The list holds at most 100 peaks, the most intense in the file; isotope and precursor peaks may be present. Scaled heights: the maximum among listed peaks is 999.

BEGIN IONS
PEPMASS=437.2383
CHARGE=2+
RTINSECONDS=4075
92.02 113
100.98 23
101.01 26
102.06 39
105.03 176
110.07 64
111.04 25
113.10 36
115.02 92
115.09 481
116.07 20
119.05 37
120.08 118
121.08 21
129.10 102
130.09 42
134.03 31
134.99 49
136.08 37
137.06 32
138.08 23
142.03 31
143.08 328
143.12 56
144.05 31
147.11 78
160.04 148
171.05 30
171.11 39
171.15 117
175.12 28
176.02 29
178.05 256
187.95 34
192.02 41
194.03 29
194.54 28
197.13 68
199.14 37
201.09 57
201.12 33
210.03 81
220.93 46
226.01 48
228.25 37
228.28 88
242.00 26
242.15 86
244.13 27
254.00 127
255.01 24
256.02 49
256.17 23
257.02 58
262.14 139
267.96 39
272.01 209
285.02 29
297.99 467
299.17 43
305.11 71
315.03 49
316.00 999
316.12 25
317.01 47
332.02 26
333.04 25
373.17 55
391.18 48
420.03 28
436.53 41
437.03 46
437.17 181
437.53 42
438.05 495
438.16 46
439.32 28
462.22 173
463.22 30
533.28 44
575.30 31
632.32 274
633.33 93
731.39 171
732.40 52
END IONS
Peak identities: y1 147.11, y2 262.14, y3 391.18, y4 462.22, y5 575.30, y6 632.32, y7 731.39, b1 143.08, b2 242.15, b3 299.17, y1-H2O 129.10, y1-NH3 130.09, y2-H2O 244.13, y3-H2O 373.17, a1 115.09, E immonium 102.06, y4 M+1 463.22, y6 M+1 633.33, y7 M+1 732.40
Match: (carb)-VVGIAEDK
Probability correct: 0.90
Also possible: none
Mods: carbamylation on the N-terminus | Theoretical neutral mass: 872.4603 Da | Precursor mass error: +1.9 ppm | Share of listed intensity explained: 29% | Bonds covered: 7 of 7 | Precursor neutral mass: 872.462 Da | Order not fixed by the main ion series: none

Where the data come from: The origin of the sample is Temnothorax nylanderi. Proteins were subjected to digestion with trypsin. Instrument: Q Exactive HF; fragmentation: HCD.